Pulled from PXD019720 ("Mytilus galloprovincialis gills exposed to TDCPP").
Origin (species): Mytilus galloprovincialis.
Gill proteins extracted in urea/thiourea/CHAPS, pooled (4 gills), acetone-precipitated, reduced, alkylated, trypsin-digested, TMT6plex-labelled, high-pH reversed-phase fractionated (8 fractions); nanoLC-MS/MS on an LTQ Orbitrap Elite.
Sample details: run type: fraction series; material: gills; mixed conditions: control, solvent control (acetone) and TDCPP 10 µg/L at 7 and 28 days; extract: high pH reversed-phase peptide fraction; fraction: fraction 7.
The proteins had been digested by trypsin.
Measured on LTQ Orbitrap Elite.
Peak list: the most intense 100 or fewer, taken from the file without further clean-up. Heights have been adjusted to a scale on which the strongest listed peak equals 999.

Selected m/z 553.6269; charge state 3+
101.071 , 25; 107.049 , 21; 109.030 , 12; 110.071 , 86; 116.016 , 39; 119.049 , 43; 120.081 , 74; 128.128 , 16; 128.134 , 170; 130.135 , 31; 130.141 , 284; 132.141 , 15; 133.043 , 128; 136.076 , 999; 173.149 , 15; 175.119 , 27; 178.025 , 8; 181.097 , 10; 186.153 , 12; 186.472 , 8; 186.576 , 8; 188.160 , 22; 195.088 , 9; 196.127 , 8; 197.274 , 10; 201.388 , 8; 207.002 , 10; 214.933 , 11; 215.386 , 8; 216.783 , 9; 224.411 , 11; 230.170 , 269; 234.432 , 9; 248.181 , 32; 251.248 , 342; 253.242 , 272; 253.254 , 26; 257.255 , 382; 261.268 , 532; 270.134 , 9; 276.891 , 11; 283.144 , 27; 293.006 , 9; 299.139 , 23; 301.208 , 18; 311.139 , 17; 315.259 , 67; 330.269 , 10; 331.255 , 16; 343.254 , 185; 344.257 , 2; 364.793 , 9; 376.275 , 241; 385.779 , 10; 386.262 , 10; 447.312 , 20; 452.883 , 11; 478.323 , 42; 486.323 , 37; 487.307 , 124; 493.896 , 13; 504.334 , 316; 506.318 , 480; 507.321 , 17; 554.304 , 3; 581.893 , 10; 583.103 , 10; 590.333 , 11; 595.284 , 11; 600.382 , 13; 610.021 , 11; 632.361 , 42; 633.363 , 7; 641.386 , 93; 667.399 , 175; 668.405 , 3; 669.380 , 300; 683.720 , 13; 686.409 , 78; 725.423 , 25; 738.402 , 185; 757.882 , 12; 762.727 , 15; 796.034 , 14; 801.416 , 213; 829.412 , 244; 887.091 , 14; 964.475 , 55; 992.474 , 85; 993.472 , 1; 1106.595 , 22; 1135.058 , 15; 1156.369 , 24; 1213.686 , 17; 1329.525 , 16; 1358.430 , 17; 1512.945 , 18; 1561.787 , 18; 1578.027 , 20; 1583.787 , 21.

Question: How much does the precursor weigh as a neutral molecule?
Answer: With 1.00728 as the proton mass, (m/z − 1.00728) × 3 = 1657.859 Da.

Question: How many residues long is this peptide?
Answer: Residue count: 8.

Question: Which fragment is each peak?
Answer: 376.275 (y1 +K(tmt)); 504.334 (y2 +Q); 667.399 (y3 +Y); 343.254 (b1 +(tmt)-L); 506.318 (b2 +Y); 669.380 (b3 +Y); 829.412 (b4 +C(cam)); 992.474 (b5 +Y); 486.323 (y2-H2O); 487.307 (y2-NH3); 315.259 (a1); 478.323 (a2); 641.386 (a3); 801.416 (a4); 964.475 (a5); 101.071 (Imm-Q); 133.043 (Imm-C(cam)); 136.076 (Imm-Y); 230.170 (whole tag); 128.128 (tag reporter); 128.134 (tag reporter); 130.135 (tag reporter); 130.141 (tag reporter); 344.257 (b1 iso1); 507.321 (b2 iso1); 668.405 (y3 iso1); 993.472 (b5 iso1)

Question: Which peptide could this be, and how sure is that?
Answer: (tmt)-LYYC(cam)YYQK(tmt), very strong, 99%

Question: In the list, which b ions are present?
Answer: b1, b2, b3, b4 and b5.

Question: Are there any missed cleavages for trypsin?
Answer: No missed cleavages.

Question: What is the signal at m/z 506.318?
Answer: Peak m/z 506.318 -> b2: the first 2 residues (LY), charge 1+.